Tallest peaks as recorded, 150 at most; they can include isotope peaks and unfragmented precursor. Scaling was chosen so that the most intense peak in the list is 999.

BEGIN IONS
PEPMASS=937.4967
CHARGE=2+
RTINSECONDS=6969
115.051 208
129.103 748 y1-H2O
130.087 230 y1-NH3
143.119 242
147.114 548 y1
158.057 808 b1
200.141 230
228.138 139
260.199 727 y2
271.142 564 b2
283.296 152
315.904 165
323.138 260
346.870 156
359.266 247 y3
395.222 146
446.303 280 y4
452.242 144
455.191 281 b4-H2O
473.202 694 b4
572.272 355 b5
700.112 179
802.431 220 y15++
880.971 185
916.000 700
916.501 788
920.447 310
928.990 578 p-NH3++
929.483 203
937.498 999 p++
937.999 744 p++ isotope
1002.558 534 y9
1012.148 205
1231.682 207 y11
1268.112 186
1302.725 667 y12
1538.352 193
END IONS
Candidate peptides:
- [+43.0058]-NLSDVATKQEGLESVLK [0.90]
Theoretical neutral mass: 1872.9793 Da
Share of listed intensity explained: 66%
Organism: Homo sapiens
Measured neutral mass: 1872.979 Da
Order not shown by the fragments: S3-D4, T7-K8, Q9-E13

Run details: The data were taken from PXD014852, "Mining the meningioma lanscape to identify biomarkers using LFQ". Species of origin: Homo sapiens. Proteolysis: trypsin. Instrument used: Q Exactive. Fragmentation used: HCD.